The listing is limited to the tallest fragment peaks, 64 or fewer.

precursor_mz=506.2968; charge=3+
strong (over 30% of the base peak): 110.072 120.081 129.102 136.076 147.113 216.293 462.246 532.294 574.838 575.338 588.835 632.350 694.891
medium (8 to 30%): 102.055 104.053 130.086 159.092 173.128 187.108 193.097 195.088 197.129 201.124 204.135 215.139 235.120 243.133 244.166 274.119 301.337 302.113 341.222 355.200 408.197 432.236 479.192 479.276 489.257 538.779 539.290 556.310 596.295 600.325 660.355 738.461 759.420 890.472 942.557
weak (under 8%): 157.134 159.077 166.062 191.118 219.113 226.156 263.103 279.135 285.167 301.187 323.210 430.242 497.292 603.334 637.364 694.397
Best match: RFSALGFGARIPPK
Probability correct: 0.99
Alternative assignments: nothing close
Formula: C71H113N21O16 | Calculated monoisotopic mass: 1515.8674 Da | Explained intensity: 48% | Bond coverage: 8 of 13 | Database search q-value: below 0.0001 | Precursor neutral mass: 1515.869 Da | Order taken from the database: R1-A4, G8-R10
What each peak is: immonium F (120.081); y1-H2O (129.102); y1-NH3 (130.086); y1 (147.113); SA internal (159.077); y2-H2O (226.156); y2 (244.166); GAR internal (285.167); y3-H2O (323.210); y3 (341.222); FGAR internal (432.236); b4 (462.246); b10++ (532.294); b5 (575.338); b11++ (588.835); b6 (632.350); b12++ (637.364); y7 (738.461); y9 (942.557)

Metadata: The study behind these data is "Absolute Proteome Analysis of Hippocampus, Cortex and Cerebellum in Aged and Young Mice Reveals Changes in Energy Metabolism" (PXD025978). The sample comes from Mus musculus. Recorded for this sample: strain: C57BL/10J; extract: SDS lysate, MED FASP LysC and trypsin digest. Proteins were subjected to digestion with trypsin. Data were collected with HCD fragmentation on Q Exactive HF.